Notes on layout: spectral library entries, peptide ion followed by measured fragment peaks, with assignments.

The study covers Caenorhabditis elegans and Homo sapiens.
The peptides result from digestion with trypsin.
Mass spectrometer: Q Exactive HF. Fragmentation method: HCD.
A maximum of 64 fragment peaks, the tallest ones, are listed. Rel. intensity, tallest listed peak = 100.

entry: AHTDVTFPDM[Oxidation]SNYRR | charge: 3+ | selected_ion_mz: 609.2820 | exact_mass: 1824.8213
# Ion m/z	norm. int.	Annotation
129.103	8
130.086	6
136.087	14
143.081	5
147.113	12
161.092	8
166.061	21
171.076	5
175.119	19	y1
181.110	27	a2
189.087	8
192.077	30
209.104	100	b2
213.087	6
217.082	7
221.128	4
239.114	8
248.114	6
260.197	5
291.167	5
298.138	6	internal TDV-H2O
310.149	9	b3
316.151	8	internal TDV
389.701	46	y6-CH4SO^2+
399.188	9
421.701	22	y6^2+
425.178	5	b4
487.226	4
495.742	11	y8-CH4SO^2+
519.229	5	y8-NH3^2+
527.739	5	y8^2+
536.271	5
558.265	18
560.320	6
564.271	8
569.279	9	y9-CH4SO^2+
577.318	5
577.793	14
579.603	7
579.935	9
581.947	7
582.279	8
601.273	6	y9^2+
619.797	12	y10-CH4SO^2+
651.802	6	y10^2+
669.334	41	y11-CH4SO^2+
673.394	5
701.334	11	y11^2+
726.847	20	y12-CH4SO^2+
740.374	5
755.359	4
758.843	8	y12^2+
768.364	10
777.372	48	y13-CH4SO^2+
778.388	7
782.362	5
809.373	14	y13^2+
845.455	9
914.444	6
973.454	9
974.475	9
990.482	8	y8-CH4SO
1028.483	5
1037.448	6	y8-NH3
//
Est. probability: 0.98